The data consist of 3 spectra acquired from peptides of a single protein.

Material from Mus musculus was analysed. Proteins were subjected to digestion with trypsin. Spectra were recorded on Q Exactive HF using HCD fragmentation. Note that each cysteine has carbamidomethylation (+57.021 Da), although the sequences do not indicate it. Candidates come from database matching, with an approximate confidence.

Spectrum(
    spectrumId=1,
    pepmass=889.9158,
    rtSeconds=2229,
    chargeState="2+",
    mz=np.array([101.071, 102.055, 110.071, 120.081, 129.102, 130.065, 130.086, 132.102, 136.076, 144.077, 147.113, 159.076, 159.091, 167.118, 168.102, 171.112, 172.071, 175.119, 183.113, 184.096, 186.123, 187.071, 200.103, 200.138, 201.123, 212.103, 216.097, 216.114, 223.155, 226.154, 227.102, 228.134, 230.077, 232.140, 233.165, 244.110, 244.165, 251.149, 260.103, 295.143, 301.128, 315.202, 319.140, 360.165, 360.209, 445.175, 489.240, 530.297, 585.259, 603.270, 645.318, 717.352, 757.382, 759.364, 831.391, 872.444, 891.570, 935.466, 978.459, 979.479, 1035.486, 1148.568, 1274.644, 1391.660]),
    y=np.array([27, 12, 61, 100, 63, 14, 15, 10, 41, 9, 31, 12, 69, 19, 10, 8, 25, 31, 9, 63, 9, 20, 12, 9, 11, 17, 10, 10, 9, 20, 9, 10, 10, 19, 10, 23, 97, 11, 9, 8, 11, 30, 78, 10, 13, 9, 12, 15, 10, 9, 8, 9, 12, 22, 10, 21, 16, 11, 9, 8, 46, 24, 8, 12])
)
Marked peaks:
- immonium F, 120.081
- internal-GFN, 319.140
- immonium W, 159.091
- y8, 1035.486
- y1, 175.119
- immonium Q, 101.071
- y9, 1148.568
- y2, 232.140
- y11, 1391.660
- y4, 489.240
- immonium E, 102.055
- internal-GWG, 301.128
- y6, 831.391
- b5, 445.175
- y5, 717.352
- y7, 978.459
Top candidate: GSGWGWLGFNK[Succinyl]EQGR
Estimated probability: 0.90

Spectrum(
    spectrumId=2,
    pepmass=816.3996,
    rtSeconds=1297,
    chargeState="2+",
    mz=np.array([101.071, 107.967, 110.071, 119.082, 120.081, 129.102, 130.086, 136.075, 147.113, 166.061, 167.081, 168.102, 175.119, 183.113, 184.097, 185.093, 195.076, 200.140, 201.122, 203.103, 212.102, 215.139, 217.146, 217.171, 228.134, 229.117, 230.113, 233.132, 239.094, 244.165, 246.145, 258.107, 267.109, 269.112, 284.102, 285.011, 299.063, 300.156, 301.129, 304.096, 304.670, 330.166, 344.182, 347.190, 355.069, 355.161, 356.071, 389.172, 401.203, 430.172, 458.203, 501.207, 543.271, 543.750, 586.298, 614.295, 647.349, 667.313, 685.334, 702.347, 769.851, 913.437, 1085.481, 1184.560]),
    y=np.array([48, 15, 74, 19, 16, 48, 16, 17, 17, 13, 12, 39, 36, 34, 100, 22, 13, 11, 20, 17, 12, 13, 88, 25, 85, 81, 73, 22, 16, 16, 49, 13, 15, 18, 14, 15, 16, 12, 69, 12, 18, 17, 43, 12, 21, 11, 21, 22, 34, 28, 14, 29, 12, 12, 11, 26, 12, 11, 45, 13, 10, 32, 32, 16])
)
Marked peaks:
- y2-H2O, 228.134
- y2-NH3, 229.117
- immonium H, 110.071
- b2, 301.129
- y2, 246.145
- immonium Q, 101.071
- b6, 685.334
- b9, 1085.481
- b7, 913.437
- b4, 501.207
- b3, 430.172
- b5, 614.295
- immonium Y, 136.075
- y3-NH3, 330.166
- b10, 1184.560
- y3, 347.190
- b6-H2O, 667.313
- a5, 586.298
Top candidate: YHEALAK[Succinyl]GDVTTQV
Estimated probability: 0.90

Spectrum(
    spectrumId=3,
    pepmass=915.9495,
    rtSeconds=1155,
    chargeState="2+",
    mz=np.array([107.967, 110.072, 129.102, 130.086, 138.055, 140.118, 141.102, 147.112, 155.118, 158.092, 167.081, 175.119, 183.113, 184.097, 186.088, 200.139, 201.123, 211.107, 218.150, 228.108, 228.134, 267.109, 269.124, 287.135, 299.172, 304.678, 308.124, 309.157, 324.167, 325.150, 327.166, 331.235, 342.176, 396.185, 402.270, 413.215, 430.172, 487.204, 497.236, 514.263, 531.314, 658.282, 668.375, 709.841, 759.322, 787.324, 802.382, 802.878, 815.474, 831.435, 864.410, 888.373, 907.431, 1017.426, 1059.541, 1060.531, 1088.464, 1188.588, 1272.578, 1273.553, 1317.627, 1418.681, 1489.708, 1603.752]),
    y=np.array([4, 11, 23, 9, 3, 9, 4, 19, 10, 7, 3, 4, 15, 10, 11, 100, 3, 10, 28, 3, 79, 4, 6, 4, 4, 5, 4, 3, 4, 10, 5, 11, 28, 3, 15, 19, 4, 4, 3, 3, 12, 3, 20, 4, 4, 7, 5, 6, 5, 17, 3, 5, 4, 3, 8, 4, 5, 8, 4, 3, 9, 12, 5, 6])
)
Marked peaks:
- a2, 200.139
- b2, 228.134
- y2, 218.150
- b3, 342.176
- y1-H2O, 129.102
- y6, 668.375
- y1, 147.112
- b4, 413.215
- y7, 831.435
- y4, 402.270
- y5, 531.314
- y11, 1418.681
- internal-NA, 186.088
- y3, 331.235
- immonium H, 110.072
- b3-NH3, 325.150
- b2-NH3, 211.107
- y1-NH3, 130.086
- y10, 1317.627
- y8, 1059.541
- y9, 1188.588
- internal-NA-CO, 158.092
- y13 2+ isotope, 802.878
- y13, 1603.752
- internal-NAT-H2O, 269.124
- y12, 1489.708
- y13 2+, 802.382
- precursor-NH3 2+, 907.431
- internal-HE, 267.109
- internal-LNA, 299.172
- internal-YHE, 430.172
- internal-EEK[Succinyl], 487.204
- internal-NAT, 287.135
- b3-H2O, 324.167
- y11 2+, 709.841
- b5, 514.263
- b5-NH3, 497.236
- b4-NH3, 396.185
- internal-EK[Succinyl]YH, 658.282
- y2-NH3, 201.123
Top candidate: NLNATEEK[Succinyl]YHEALAK
Estimated probability: 0.90

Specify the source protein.
Superoxide dismutase [Mn], mitochondrial (Sod2, P09671).

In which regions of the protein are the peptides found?
NLNATEEKYHEALAK (61-75), YHEALAKGDVTTQV (69-82), GSGWGWLGFNKEQGR (144-158).

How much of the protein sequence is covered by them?
17% of the protein: 37 of 222 residues.